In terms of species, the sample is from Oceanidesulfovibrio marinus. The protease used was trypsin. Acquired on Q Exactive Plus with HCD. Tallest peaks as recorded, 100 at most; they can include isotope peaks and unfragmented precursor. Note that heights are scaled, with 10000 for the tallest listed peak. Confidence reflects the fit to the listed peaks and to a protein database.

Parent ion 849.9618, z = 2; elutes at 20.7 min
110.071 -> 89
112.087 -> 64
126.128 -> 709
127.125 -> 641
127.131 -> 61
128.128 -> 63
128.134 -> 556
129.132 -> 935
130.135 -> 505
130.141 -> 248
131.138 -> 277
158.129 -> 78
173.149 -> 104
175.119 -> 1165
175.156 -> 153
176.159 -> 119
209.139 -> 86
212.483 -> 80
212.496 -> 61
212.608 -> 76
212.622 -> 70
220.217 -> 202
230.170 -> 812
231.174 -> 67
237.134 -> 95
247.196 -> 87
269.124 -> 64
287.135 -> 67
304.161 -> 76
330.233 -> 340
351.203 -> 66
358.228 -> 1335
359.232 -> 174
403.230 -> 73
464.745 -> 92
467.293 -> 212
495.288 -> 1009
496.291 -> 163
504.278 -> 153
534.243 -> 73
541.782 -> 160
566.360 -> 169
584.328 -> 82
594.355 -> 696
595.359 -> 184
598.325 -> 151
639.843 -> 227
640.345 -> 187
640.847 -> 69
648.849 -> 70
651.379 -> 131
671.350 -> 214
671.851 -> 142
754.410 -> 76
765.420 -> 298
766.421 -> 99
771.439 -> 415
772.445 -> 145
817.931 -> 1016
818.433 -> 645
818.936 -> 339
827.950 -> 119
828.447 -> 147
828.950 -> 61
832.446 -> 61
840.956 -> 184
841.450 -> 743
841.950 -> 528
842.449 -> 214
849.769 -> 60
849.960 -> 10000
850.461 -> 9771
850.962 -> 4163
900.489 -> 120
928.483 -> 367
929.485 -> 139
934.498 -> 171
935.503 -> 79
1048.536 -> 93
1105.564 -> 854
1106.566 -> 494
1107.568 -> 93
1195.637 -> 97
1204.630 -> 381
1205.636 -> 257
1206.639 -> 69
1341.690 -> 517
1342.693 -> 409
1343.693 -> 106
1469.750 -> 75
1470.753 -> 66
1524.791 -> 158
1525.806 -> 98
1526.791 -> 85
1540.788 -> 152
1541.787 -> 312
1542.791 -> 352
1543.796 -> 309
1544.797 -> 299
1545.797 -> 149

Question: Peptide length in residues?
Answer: Peptide length = 13 residues.

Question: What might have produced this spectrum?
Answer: [+229.1629]-QHVGNYPGITVER
Probability: 0.99
Lower-ranked matches: none

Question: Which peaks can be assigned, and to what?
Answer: 110.07 -> immonium H | 112.09 -> immonium R-NH3 | 126.13 -> tag reporter | 127.13 -> tag reporter | 127.13 -> tag reporter | 128.13 -> tag reporter | 128.13 -> tag reporter | 129.13 -> tag reporter | 130.14 -> tag reporter | 130.14 -> tag reporter | 131.14 -> tag reporter | 175.12 -> y(1) | 209.14 -> internal HV-CO | 230.17 -> whole tag | 231.17 -> whole tag 13C | 237.13 -> internal HV | 287.14 -> y(2)-NH3 | 304.16 -> y(2) | 330.23 -> a(1) | 358.23 -> b(1) | 359.23 -> b(1) 13C | 403.23 -> y(3) | 464.75 -> b(6)^2+ | 467.29 -> a(2) | 495.29 -> b(2) | 496.29 -> b(2) 13C | 504.28 -> y(4) | 541.78 -> b(8)^2+ | 566.36 -> a(3) | 594.36 -> b(3) | 595.36 -> b(3) 13C | 598.33 -> b(9)^2+ | 639.84 -> b(10)-H2O^2+ | 640.35 -> b(10)-H2O^2+ 13C | 640.85 -> b(10)-H2O^2+ 13C2 | 648.85 -> b(10)^2+ | 651.38 -> b(4) | 671.35 -> y(12)^2+ | 671.85 -> y(12)^2+ 13C | 754.41 -> y(7)-NH3 | 765.42 -> b(5) | 766.42 -> b(5) 13C | 771.44 -> y(7) | 772.45 -> y(7) 13C | 840.96 -> parent-H2O^2+ | 841.45 -> parent-NH3^2+ | 841.95 -> parent-NH3^2+ 13C | 842.45 -> parent-NH3^2+ 13C2 | 849.96 -> parent^2+ | 850.46 -> parent^2+ 13C | 850.96 -> parent^2+ 13C2 | 900.49 -> a(6) | 928.48 -> b(6) | 929.49 -> b(6) 13C | 934.50 -> y(8) | 935.50 -> y(8) 13C | 1048.54 -> y(9) | 1105.56 -> y(10) | 1106.57 -> y(10) 13C | 1107.57 -> y(10) 13C2 | 1195.64 -> b(9) | 1204.63 -> y(11) | 1205.64 -> y(11) 13C | 1206.64 -> y(11) 13C2 | 1341.69 -> y(12) | 1342.69 -> y(12) 13C | 1343.69 -> y(12) 13C2 | 1524.79 -> b(12) | 1525.81 -> b(12) 13C

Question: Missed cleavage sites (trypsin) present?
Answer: None were missed.

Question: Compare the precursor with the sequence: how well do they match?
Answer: The calculated m/z equals 849.9599; accordingly, the error equals +2.3 ppm.